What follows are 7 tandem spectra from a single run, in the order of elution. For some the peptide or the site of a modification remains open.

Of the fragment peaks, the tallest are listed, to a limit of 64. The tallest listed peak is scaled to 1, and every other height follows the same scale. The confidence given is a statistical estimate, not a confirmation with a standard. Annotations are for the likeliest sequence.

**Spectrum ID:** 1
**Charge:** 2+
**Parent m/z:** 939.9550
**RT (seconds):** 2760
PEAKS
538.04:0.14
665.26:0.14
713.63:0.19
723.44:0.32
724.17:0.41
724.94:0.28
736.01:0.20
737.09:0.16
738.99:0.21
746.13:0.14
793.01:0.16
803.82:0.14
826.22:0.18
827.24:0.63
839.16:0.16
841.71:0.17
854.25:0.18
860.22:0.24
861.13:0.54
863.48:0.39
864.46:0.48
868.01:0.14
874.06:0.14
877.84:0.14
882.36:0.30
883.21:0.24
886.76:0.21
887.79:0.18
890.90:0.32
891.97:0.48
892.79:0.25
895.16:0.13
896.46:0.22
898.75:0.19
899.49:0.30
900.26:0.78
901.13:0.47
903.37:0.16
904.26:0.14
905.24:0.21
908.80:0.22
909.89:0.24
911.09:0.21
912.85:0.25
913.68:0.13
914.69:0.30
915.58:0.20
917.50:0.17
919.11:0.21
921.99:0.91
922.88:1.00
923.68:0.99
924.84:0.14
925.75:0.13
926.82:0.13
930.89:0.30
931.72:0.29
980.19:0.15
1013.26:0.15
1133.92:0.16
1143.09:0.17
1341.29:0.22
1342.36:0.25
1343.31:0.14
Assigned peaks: 538.04 -> b5, 665.26 -> y6, 882.36 -> y8-NH3 or y16++, 899.49 -> y8, 930.89 -> p-H2O++
Interpretation: DHADVSNQLYANYAIGK - highly likely

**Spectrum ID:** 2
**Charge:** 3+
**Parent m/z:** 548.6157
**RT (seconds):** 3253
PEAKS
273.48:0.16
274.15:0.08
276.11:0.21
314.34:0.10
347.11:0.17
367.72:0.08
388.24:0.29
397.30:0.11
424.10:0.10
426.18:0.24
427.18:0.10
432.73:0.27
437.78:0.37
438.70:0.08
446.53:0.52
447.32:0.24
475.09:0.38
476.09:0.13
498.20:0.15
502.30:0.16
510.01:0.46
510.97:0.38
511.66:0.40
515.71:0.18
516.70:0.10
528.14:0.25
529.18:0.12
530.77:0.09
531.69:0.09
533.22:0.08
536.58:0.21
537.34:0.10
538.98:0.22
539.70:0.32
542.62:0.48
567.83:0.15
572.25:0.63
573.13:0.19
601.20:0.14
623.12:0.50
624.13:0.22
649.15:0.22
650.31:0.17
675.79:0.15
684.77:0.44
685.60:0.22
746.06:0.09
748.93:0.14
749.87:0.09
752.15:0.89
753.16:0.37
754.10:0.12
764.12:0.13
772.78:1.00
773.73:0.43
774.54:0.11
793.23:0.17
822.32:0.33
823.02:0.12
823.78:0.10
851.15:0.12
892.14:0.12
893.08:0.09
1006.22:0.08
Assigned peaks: 276.11 -> y2 or b2, 347.11 -> y3, 397.30 -> b7++, 426.18 -> y7++, 437.78 -> b8-H2O++, 446.53 -> b8++, 498.20 -> y9++, 510.01 -> y4, 511.66 -> b9++, 542.62 -> p-H2O+++, 567.83 -> b10++, 623.12 -> y5, 624.13 -> y5 M+1, 649.15 -> b5 or b11++, 675.79 -> b12-H2O++ or y12-H2O++, 684.77 -> y12++ or b12++, 748.93 -> y13++, 752.15 -> y6, 753.16 -> y6 M+1, 793.23 -> b7, 851.15 -> y7, 892.14 -> b8
Interpretation: FKFPEGSVELYAEK - almost certain

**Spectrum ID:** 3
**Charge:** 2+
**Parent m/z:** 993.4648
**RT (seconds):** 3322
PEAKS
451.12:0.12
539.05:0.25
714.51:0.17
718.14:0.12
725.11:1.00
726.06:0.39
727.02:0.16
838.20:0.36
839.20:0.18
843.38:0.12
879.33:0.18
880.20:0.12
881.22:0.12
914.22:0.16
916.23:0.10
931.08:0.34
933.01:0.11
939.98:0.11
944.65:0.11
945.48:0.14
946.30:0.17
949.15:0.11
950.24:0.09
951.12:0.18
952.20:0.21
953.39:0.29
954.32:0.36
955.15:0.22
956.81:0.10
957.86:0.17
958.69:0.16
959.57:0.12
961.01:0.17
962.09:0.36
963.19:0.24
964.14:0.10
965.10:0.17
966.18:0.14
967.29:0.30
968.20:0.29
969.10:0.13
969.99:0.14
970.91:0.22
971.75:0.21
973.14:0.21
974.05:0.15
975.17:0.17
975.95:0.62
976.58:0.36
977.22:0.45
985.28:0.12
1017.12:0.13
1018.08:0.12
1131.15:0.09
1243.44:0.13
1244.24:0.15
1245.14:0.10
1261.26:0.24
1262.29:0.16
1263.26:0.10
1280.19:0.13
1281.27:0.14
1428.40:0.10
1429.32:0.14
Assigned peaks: 539.05 -> y5, 725.11 -> y7, 726.06 -> y7 M+1, 838.20 -> y8, 839.20 -> y8 M+1, 879.33 -> y17++, 946.30 -> b9-H2O, 1243.44 -> b12-H2O
Interpretation: EVTDNFGSNALIGEGSYGR - highly likely

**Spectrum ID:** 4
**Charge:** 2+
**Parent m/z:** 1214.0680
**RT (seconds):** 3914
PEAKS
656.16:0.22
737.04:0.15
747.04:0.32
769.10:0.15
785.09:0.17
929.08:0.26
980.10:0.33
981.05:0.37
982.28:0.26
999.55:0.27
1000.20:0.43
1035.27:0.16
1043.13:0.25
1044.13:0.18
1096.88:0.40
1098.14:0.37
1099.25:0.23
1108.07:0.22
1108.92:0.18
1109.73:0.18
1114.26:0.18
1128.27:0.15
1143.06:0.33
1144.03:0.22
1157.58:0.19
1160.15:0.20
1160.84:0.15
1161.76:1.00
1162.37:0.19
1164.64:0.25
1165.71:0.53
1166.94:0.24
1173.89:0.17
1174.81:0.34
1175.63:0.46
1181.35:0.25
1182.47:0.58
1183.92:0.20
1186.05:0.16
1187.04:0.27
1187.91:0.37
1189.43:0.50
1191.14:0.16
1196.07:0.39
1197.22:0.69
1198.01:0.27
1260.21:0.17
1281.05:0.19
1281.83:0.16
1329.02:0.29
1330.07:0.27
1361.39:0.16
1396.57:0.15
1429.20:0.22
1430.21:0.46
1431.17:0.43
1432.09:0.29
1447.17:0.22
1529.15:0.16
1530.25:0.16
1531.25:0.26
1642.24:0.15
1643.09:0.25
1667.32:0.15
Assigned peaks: 737.04 -> y6, 785.09 -> b7, 980.10 -> y8, 1000.20 -> y17++, 1043.13 -> y18++, 1098.14 -> b10, 1099.25 -> b10 M+1, 1143.06 -> y9, 1144.03 -> y9 M+1, 1430.21 -> y12, 1431.17 -> y12 M+1
Interpretation: IVESPC(+57.02)VLVTGEYGWTANM(+15.99)ER - more likely than not; HGVEM(+15.99)WAATVSGSGGGGGGRC(+57.02)RHK - less likely
More than one peptide fits the precursor and some of the fragments.

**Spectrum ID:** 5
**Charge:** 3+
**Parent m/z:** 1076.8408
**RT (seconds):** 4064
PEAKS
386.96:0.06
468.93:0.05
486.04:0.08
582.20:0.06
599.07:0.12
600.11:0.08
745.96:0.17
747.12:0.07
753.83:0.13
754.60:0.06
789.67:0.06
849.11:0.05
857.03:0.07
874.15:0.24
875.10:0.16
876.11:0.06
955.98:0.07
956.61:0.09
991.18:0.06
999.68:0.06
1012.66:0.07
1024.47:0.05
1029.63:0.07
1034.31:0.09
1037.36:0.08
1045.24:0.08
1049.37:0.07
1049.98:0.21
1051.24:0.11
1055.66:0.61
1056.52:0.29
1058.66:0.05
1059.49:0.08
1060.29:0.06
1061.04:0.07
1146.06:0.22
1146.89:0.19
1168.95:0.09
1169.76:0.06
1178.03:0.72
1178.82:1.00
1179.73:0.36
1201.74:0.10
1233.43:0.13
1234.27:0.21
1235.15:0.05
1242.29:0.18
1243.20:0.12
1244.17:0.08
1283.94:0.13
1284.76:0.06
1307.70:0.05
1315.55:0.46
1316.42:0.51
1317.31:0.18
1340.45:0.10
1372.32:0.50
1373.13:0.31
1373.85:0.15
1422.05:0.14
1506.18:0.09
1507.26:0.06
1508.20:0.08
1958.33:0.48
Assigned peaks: 386.96 -> b3, 486.04 -> b4, 599.07 -> b5, 745.96 -> b6, 747.12 -> b6 M+1, 753.83 -> y13++, 789.67 -> y14++, 874.15 -> b7, 875.10 -> b7 M+1, 955.98 -> y17++, 991.18 -> y26+++, 1012.66 -> y18++, 1168.95 -> y21-H2O++, 1178.03 -> y21++, 1178.82 -> b21++, 1233.43 -> y22-NH3++ or y22-H2O++, 1242.29 -> y22++, 1315.55 -> y23++, 1372.32 -> y24++, 1422.05 -> y25++
Interpretation: C(+57.02)PEVLFQPSFIGM(+15.99)EAPGIHETTYNSIM(+15.99)K - highly likely

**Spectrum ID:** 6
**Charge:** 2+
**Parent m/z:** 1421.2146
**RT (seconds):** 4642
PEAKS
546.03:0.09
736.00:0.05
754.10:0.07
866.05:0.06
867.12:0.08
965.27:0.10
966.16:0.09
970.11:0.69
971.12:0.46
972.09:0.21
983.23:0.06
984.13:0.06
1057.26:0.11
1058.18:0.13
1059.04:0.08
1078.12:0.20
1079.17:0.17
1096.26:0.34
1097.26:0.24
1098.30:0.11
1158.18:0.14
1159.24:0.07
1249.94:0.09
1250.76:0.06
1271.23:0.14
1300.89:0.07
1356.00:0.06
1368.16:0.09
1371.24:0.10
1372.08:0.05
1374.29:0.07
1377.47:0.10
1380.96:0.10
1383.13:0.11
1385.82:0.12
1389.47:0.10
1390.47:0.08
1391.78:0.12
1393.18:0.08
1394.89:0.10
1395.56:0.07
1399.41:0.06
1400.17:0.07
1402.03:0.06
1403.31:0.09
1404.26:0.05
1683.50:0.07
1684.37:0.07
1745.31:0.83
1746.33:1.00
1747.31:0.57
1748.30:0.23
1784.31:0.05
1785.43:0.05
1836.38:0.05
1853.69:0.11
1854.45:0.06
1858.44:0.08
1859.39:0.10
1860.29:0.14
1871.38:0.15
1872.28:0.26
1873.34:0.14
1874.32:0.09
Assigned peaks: 546.03 -> y5, 754.10 -> b7-NH3, 866.05 -> b8-H2O, 867.12 -> b8-NH3, 965.27 -> b9-H2O, 970.11 -> y9, 971.12 -> y9 M+1, 983.23 -> b9, 1057.26 -> y10, 1078.12 -> b10-H2O, 1096.26 -> b10, 1097.26 -> b10 M+1, 1158.18 -> y11, 1159.24 -> y11 M+1, 1249.94 -> y23++, 1271.23 -> y12, 1683.50 -> b15, 1684.37 -> b15 M+1, 1853.69 -> b17-H2O, 1858.44 -> y17, 1859.39 -> y17 M+1
Interpretation: IQTPTDDIVIPYDVLTSPPDDAAQTR - highly likely

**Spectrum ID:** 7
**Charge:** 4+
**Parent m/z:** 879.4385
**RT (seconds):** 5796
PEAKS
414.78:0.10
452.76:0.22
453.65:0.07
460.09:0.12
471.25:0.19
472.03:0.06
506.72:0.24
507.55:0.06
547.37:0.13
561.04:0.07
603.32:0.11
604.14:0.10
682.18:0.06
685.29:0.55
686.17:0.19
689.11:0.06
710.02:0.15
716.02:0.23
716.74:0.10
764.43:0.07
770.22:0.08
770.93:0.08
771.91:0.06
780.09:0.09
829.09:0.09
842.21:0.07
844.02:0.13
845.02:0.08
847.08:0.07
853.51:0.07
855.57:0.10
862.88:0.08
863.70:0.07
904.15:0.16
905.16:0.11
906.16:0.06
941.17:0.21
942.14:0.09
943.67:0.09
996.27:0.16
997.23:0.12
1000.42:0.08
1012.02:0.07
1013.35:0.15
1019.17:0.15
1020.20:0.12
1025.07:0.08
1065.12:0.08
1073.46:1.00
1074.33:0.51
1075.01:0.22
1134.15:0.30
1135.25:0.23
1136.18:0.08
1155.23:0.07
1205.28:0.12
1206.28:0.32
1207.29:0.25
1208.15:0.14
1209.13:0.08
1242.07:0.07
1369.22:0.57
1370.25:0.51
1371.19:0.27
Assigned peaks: 460.09 -> y4, 685.29 -> b14++, 780.09 -> b9, 904.15 -> y8, 905.16 -> y8 M+1, 996.27 -> b11 or y19++, 1019.17 -> y9, 1020.20 -> y9 M+1, 1025.07 -> y20++, 1073.46 -> y21++, 1134.15 -> y10, 1135.25 -> y10 M+1, 1205.28 -> y11, 1206.28 -> b13, 1207.29 -> b13 M+1, 1369.22 -> b14, 1370.25 -> b14 M+1
Interpretation: VAGGPLGEVTDPLYPGGSFDPLGLADDPEAFAELK - highly likely

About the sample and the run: The digestion used trypsin. The experiment used CID for fragmentation. Fragment tolerance: 0.5 m/z.